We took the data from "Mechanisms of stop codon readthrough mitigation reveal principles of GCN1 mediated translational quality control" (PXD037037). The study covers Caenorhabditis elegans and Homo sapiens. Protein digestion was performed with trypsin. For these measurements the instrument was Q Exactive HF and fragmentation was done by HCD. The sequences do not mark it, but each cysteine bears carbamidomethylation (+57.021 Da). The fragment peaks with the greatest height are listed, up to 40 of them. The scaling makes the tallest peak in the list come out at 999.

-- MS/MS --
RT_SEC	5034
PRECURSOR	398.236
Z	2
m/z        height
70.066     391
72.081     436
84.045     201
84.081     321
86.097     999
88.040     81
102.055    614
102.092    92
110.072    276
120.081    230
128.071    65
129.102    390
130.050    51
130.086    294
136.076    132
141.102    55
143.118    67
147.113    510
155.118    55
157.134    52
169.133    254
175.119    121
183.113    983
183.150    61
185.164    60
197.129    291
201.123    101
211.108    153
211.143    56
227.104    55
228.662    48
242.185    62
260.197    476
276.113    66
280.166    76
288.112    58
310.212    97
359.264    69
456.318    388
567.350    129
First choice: (pyro)-QVEPVLK, probability 0.99
Mods: cyclisation to pyroglutamate on the N-terminus | Explained intensity: 80% | Cleavages seen: 5 of 6 | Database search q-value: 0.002 | From protein: Cytochrome c oxidase subunit 5A, mitochondrial (cox-5A, P55954) | Location: 124-130 | Species: Caenorhabditis elegans | Precursor neutral mass: 794.457 Da | Order not fixed by the main ion series: Q1-V2
Peaks accounted for: y1 147.113, y2 260.197, y3 359.264, y4 456.318, y4²⁺ 228.662, b2 211.108, y1-H2O 129.102, y1-NH3 130.086, y2-H2O 242.185, y5-H2O 567.350, a1 84.045, a2 183.113, PV-CO internal 169.133, PV internal 197.129, EP internal 227.104, PVL internal 310.212, imm(P) 70.066, imm(V) 72.081, imm(K-NH3) 84.081, imm(L/I) 86.097, imm(E) 102.055